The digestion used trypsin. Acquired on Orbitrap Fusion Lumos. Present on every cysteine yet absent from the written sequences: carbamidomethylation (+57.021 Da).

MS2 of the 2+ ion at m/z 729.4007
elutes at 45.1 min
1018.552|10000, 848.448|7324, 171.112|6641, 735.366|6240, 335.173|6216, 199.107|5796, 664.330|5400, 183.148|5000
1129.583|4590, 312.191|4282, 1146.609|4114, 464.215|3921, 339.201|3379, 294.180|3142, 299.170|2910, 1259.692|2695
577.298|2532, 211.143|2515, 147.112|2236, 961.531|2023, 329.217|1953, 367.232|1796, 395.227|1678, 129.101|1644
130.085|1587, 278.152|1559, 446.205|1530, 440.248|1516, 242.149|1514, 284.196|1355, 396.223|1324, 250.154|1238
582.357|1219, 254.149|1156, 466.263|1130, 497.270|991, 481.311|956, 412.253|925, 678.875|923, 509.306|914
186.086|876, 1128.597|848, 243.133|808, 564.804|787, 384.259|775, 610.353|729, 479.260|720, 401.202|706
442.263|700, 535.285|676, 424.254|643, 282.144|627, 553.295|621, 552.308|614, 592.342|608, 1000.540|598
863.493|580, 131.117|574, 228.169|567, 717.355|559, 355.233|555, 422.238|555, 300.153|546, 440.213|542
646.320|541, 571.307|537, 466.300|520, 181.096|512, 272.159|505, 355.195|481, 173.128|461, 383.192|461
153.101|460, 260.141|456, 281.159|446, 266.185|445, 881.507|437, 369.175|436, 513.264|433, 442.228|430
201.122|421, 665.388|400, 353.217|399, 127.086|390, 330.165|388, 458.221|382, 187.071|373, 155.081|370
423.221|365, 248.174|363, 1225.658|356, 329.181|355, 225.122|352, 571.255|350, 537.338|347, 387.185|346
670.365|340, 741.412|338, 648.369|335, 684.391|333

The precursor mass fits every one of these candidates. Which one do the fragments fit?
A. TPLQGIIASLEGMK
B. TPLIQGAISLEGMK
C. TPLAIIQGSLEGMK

A

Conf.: 0.99
Ions assigned: y1-H2O 129.101, y1-NH3 130.085, y1 147.112, a2 171.112, internal SL-CO 173.128, b2-H2O 181.096, internal PL-CO 183.148, internal QG 186.086, internal EG 187.071, b2 199.107, internal SL 201.122, internal PL 211.143, internal LE-H2O 225.122, internal LQ 242.149, internal LE 243.133, internal IAS-H2O 254.149, y2-H2O 260.141, internal IAS 272.159, y2 278.152, internal LEG-H2O 282.144, a3 284.196, b3-H2O 294.180, internal LQG 299.170, internal LEG 300.153, b3 312.191, internal SLE 330.165, y3 335.173, internal PLQ 339.201, internal GIIA 355.233, internal SLEG 387.185, internal PLQG 396.223, internal ASLE 401.202, a4 412.253, b4-H2O 422.238, b4-NH3 423.221, b4 440.248, y4-H2O 446.205, y4 464.215, b5-H2O 479.260, b5 497.270, internal PLQGI 509.306, y11-H2O++ 564.804, y5 577.298, a6 582.357, b6-H2O 592.342, b6 610.353, y6-H2O 646.320, y6 664.330, y13-NH3++ 670.365, y13++ 678.875, y7-H2O 717.355, y7 735.366, y8 848.448, b9-H2O 863.493, b9 881.507, y9 961.531, y10-H2O 1000.540, y10 1018.552, y11-H2O 1128.597, y11-NH3 1129.583, y11 1146.609, y12 1259.692